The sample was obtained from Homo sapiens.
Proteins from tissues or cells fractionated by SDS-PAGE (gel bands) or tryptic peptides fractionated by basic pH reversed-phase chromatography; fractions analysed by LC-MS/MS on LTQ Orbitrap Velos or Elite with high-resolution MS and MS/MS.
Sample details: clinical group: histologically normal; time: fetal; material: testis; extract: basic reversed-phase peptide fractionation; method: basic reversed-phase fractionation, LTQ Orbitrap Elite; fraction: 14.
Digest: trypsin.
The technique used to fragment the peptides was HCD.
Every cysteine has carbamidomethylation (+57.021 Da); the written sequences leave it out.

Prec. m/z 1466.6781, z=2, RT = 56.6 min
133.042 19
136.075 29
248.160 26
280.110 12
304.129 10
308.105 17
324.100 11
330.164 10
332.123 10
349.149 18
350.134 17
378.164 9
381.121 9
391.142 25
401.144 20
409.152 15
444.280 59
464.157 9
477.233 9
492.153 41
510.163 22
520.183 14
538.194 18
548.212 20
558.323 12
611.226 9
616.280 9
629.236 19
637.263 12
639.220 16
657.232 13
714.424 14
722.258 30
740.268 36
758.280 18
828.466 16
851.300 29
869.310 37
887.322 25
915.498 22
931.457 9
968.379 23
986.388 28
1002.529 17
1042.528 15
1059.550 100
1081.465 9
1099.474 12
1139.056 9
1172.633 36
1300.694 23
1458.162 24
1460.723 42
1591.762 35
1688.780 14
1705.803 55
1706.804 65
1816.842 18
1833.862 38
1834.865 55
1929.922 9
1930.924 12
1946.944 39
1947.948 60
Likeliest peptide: EGYCFTEVLQNMCQIGSSNRNPVTK, 0.99
Mods: only the fixed ones | Elemental formula: C122H194N36O42S3 | Calculated monoisotopic mass: 2931.3313 Da | Matched intensity: 87% | Backbone bonds with an ion: 20 of 24 | Species: Homo sapiens | Neutral mass: 2931.342 Da | Order taken from the database: E1-Y3, P22-V23, T24-K25
Labelled peaks:
133.042 19 imm C(cam)
136.075 29 imm Y
248.160 26 y2
280.110 12 CF-CO internal
304.129 10 ?
308.105 17 CF internal
324.100 11 YC internal
330.164 10 TEV internal
332.123 10 b3-H2O
349.149 18 ?
350.134 17 b3
378.164 9 FTE internal
381.121 9 GYC internal
391.142 25 CFT-H2O internal
401.144 20 ?
409.152 15 CFT internal
444.280 59 y4
464.157 9 ?
477.233 9 FTEV internal
492.153 41 b4-H2O
510.163 22 b4
520.183 14 ?
538.194 18 CFTE internal
548.212 20 ?
558.323 12 y5
611.226 9 ?
616.280 9 ?
629.236 19 a5
637.263 12 ?
639.220 16 b5-H2O
657.232 13 b5
714.424 14 y6
722.258 30 ?
740.268 36 b6-H2O
758.280 18 b6
828.466 16 y7
851.300 29 ?
869.310 37 b7-H2O
887.322 25 b7
915.498 22 y8
931.457 9 ?
968.379 23 b8-H2O
986.388 28 b8
1002.529 17 y9
1042.528 15 y10-NH3
1059.550 100 y10
1081.465 9 b9-H2O
1099.474 12 b9
1139.056 9 ?
1172.633 36 y11
1300.694 23 y12
1458.162 24 prec-NH3^2+
1460.723 42 y13
1591.762 35 y14
1688.780 14 y15-NH3
1705.803 55 y15
1706.804 65 y15 iso1
1816.842 18 y16-NH3
1833.862 38 y16
1834.865 55 y16 iso1
1929.922 9 y17-NH3
1930.924 12 y17-NH3 iso1
1946.944 39 y17
1947.948 60 y17 iso1